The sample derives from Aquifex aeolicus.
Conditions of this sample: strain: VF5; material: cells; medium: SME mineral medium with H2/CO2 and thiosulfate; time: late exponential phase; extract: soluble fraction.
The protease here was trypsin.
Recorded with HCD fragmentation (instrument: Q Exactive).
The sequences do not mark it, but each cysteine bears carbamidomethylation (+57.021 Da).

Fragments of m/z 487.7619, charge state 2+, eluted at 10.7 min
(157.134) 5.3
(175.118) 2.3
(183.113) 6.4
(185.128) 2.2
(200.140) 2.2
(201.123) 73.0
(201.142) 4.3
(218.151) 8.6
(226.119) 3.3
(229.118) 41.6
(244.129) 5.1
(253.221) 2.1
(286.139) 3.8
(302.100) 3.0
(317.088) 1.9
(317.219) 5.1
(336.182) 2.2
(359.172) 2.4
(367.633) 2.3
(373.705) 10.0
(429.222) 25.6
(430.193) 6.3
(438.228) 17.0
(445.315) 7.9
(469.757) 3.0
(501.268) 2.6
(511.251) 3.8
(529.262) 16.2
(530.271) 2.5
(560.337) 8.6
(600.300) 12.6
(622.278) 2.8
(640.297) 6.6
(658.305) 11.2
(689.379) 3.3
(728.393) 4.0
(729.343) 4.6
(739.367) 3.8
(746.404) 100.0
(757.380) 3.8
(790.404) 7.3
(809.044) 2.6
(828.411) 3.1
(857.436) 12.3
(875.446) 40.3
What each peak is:
mz,ion
218.151,y2
317.219,y3
445.315,y4
560.337,y5
689.379,y6
746.404,y7
373.705,y7^2
875.446,y8
438.228,y8^2
229.118,b2
286.139,b3
658.305,b6
757.380,b7
828.411,b8
200.140,y2-18
728.393,y7-18
857.436,y8-18
429.222,y8-18^2
640.297,b6-18
739.367,b7-18
201.123,a2
244.129,int. DK
302.100,int. GED
430.193,int. GEDK
Proposed peptides: {"VEGEDKVAK": 0.99}
Elemental formula: C41H71N11O16
Calculated monoisotopic mass: 973.5080 Da
Precursor mass error: +1.3 ppm
Cleavages seen: 8 of 8
Species: Aquifex aeolicus
Observed mass: 973.509 Da